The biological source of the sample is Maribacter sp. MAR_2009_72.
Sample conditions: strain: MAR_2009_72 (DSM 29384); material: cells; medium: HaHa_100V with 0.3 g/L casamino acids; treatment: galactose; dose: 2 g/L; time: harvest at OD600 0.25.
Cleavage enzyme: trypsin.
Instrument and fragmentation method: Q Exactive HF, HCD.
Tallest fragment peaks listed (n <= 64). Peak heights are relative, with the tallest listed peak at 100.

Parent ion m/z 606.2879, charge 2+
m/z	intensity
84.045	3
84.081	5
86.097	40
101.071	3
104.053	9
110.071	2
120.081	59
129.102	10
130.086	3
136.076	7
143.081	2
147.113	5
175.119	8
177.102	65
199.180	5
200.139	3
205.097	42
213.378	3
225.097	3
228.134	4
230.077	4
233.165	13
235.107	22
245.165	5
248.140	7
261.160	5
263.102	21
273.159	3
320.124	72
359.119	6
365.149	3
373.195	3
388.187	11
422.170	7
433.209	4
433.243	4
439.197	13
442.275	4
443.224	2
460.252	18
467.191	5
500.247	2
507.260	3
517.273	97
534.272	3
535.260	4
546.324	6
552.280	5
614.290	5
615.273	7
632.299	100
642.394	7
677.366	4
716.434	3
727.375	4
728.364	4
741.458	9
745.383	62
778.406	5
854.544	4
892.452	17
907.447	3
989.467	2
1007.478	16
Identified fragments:
y1 +R	175.119
y4 +PST	460.252
y5 +G	517.273
y6 +N[+0.9840]	632.299
y7 +L	745.383
y7^2+	373.195
y8 +F	892.452
y9 +D	1007.478
b2 +GF	205.097
b3 +D	320.124
b4 +F	467.191
y4-NH3	443.224
y5-NH3	500.247
y6-H2O	614.290
y6-NH3	615.273
y7-H2O	727.375
y9-H2O	989.467
a2	177.102
a4	439.197
internal-FL-CO	233.165
internal-FD-CO	235.107
internal-FL	261.160
internal-FD	263.102
internal-FLN[+0.9840]G	433.209
L/I immonium	86.097
F immonium	120.081
Call: GFDFLN[+0.9840]GPSTR
Assignment confidence: 99%
Other candidates: n/a
Mods: deamidation on N6 | Theoretical neutral mass: 1210.5619 Da | Error: -0.5 ppm | Matched intensity: 80% | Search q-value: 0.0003 | Neutral mass: 1210.561 Da | Residues whose order the peaks leave open: G1-F2, P8-T10